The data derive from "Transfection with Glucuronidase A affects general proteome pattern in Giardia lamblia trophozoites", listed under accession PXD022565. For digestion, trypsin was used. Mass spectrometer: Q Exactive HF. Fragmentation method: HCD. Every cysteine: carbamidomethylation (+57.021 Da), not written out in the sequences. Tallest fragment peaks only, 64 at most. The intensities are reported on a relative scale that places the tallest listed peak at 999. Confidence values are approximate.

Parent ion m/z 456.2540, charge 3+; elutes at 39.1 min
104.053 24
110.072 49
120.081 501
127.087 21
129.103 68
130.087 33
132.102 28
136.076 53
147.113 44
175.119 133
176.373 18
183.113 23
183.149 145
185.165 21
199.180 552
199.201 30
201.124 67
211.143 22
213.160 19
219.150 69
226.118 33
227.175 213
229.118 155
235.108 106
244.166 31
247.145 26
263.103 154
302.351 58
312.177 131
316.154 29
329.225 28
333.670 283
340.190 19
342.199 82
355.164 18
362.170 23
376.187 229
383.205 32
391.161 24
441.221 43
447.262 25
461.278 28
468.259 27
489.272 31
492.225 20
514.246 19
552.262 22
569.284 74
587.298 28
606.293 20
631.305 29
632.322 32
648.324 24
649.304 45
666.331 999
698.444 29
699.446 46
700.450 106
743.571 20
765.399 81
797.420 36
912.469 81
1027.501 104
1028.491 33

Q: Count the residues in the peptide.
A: Length: 11 residues.

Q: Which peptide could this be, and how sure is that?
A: ILIDFVPQEHR, high, 99%

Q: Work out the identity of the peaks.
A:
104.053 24 n/a
110.072 49 imm. H
120.081 501 imm. F
127.087 21 n/a
129.103 68 n/a
130.087 33 n/a
132.102 28 n/a
136.076 53 n/a
147.113 44 n/a
175.119 133 y1
176.373 18 n/a
183.113 23 n/a
183.149 145 n/a
185.165 21 n/a
199.180 552 a2
199.201 30 n/a
201.124 67 internal ID-CO
211.143 22 n/a
213.160 19 n/a
219.150 69 internal FV-CO
226.118 33 internal PQ
227.175 213 b2
229.118 155 internal ID
235.108 106 internal DF-CO
244.166 31 n/a
247.145 26 internal FV
263.103 154 internal DF
302.351 58 n/a
312.177 131 y2
316.154 29 n/a
329.225 28 n/a
333.670 283 y5++
340.190 19 n/a
342.199 82 internal LID
355.164 18 internal PQE
362.170 23 internal DFV
376.187 229 internal IDF
383.205 32 y6++
391.161 24 n/a
441.221 43 y3
447.262 25 n/a
461.278 28 n/a
468.259 27 n/a
489.272 31 internal LIDF
492.225 20 n/a
514.246 19 y8++
552.262 22 n/a
569.284 74 y4
587.298 28 n/a
606.293 20 n/a
631.305 29 n/a
632.322 32 n/a
648.324 24 y5-H2O
649.304 45 y5-NH3
666.331 999 y5
698.444 29 n/a
699.446 46 n/a
700.450 106 n/a
743.571 20 n/a
765.399 81 y6
797.420 36 n/a
912.469 81 y7
1027.501 104 y8
1028.491 33 n/a

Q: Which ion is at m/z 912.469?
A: m/z 912.469 is assigned as y7, that is, the last 7 residues (FVPQEHR), charge 1+.

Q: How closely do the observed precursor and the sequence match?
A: The error is -0.2 ppm, given a calculated m/z of 456.2541.

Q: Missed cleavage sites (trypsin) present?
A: No.

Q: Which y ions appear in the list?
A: y1, y2, y3, y4, y5, y6, y7 and y8.